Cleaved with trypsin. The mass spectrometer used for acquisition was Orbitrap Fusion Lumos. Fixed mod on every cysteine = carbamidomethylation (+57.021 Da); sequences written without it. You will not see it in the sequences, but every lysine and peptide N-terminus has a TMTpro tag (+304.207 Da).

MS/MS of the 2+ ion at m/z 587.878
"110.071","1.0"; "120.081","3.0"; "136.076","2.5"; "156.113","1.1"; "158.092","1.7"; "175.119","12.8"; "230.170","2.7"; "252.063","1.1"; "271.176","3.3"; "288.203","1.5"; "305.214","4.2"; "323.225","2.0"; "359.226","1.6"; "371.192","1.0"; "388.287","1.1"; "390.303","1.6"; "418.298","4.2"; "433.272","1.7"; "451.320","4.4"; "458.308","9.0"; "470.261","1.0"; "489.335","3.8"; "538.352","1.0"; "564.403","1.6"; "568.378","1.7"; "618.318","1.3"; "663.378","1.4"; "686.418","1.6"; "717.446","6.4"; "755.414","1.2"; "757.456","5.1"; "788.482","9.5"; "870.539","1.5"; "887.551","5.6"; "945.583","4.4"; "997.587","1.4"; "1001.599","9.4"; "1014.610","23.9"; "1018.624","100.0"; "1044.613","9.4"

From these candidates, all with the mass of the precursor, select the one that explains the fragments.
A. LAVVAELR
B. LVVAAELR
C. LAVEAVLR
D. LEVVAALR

Choice C (LAVEAVLR). b and y ions with a match: 7 for A, 5 for B, 10 for C and 5 for D.

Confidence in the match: secure
Marked peaks: 175.119 y1, 788.482 b5, 458.308 y4, 717.446 b4, 887.551 b6, 757.456 y7, 305.214 whole tag, 418.298 b1, 489.335 b2, 271.176 y2-NH3, 158.092 y1-NH3, 686.418 y6, 390.303 a1, 288.203 y2, 371.192 int(AVEA)